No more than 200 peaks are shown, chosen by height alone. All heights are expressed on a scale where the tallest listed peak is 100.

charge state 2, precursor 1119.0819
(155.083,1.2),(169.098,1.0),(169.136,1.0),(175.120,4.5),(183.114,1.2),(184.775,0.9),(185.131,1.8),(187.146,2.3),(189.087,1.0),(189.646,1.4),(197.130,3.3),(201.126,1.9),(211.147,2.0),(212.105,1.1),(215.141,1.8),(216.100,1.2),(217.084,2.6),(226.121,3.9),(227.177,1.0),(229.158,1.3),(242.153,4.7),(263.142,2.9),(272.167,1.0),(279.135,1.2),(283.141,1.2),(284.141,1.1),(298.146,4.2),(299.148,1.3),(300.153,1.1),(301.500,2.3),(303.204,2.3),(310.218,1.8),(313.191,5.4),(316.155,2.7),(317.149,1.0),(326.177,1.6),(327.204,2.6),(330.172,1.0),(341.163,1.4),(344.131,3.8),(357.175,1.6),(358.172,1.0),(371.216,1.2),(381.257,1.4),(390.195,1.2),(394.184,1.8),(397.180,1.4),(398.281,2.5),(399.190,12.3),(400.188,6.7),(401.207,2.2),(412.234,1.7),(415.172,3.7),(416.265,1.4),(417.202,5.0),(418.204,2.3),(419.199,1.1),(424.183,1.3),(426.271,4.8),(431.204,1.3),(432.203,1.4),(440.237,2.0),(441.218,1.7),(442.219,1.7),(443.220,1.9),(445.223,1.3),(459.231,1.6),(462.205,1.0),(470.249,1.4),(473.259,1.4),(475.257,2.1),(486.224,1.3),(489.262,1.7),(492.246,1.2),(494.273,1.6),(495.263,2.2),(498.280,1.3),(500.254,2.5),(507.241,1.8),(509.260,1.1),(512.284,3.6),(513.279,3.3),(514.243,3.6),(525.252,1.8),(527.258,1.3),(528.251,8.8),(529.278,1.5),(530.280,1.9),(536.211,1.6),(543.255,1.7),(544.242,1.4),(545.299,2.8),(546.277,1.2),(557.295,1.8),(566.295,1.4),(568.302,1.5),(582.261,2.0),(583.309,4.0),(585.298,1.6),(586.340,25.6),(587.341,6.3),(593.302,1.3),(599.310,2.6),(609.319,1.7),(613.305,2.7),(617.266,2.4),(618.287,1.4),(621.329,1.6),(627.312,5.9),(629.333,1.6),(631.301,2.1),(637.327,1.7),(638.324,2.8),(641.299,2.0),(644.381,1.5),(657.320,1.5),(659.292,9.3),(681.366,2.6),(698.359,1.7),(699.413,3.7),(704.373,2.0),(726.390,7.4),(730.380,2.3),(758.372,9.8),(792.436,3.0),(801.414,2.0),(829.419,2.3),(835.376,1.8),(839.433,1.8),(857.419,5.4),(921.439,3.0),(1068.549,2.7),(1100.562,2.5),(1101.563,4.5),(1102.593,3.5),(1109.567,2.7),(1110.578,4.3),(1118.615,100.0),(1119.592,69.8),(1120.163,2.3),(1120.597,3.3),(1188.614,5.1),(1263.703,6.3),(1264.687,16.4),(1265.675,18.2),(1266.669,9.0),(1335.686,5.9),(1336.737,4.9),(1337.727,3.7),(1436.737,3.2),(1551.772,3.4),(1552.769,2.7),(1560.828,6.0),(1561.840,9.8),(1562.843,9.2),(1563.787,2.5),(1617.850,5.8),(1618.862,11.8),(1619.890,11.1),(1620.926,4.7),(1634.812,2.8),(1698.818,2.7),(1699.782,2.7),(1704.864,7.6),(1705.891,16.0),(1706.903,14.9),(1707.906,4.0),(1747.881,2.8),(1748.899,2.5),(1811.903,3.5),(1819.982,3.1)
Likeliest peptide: AAVALLM(ox)DTFSC(cam)ELLPWGVK - near certain
PTMs: oxidation on M7 and carbamidomethylation on C12; Molecular formula: C102H161N23O29S2; Matched intensity: 14%; Cleavages seen: 12 of 19; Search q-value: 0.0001; Protein match: 11-beta-hydroxysteroid dehydrogenase type 2 (HSD11B2, P80365); Organism: Homo sapiens; Precursor neutral mass: 2236.149 Da; Residues the ladder does not order: A1-V3, C12-L14, P16-W17, G18-K20
Peak identities:
303.204 → y3
586.340 → y5
699.413 → y6
1101.563 → y9
1188.614 → y10
1335.686 → y11
1436.737 → y12
1551.772 → y13
1698.818 → y14
1811.903 → y15
242.153 → b3
313.191 → b4
426.271 → b5
801.414 → b8
229.158 → y2-NH3
1634.812 → y14-CH4SO
1747.881 → y15-CH4SO
398.281 → a5
1110.578 → p-NH3++
587.341 → y5 M+1
1552.769 → y13 M+1
1748.899 → y15-CH4SO M+1

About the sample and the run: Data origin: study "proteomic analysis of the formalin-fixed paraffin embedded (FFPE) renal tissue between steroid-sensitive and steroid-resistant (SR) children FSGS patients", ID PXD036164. In terms of species, the sample is from Homo sapiens. Pediatric focal segmental glomerulosclerosis patients were compared by steroid response to find proteins and pathways linked to steroid resistance. Formalin-fixed paraffin-embedded renal biopsies from steroid-sensitive and steroid-resistant patients were profiled by label-free LC-MS/MS proteomics. The sample: material: kidney biopsy, formalin-fixed paraffin-embedded; clinical group: focal segmental glomerulosclerosis (children). Protease used: trypsin. Instrument: Q Exactive HF; fragmentation: HCD.